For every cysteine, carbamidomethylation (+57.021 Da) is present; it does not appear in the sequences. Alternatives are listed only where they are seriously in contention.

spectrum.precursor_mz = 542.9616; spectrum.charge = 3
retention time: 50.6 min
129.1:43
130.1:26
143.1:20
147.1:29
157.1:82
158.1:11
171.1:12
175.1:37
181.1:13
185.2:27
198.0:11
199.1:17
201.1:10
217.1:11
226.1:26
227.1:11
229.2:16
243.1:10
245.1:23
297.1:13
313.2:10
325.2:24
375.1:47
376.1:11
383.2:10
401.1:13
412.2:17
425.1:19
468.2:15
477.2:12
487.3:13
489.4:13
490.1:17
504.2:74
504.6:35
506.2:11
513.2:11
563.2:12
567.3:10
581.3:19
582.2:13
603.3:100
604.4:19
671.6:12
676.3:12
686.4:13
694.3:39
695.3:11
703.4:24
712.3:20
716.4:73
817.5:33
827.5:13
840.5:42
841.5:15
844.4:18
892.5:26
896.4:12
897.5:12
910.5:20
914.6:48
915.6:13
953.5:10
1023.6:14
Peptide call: ALTTDTAIHTDNLLK, probability 99%
Molecular formula: C70H119N19O25
Monoisotopic mass: 1625.8625 Da
Mass error: +0.3 ppm
Share of listed intensity explained: 31%
Cleavages seen: 8 of 14
Observed mass: 1625.863 Da
Order not fixed by the main ion series: A1-L2, T4-T6, T10-D11, N12-L14
Marked peaks:
mz,ion
603.3,b6
157.1,a2
129.1,y1-18
840.5,y7
147.1,y1
185.2,b2
703.4,y6
604.4,b6 M+1
841.5,y7 M+1
487.3,y4
686.4,y6-17
671.6,y12(2+)
477.2,y8(2+)
513.2,b10(2+) or y9(2+)
953.5,y8

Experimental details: Digestion enzyme: trypsin. Acquired with HCD fragmentation. Fragment m/z values are accurate only to about 0.5.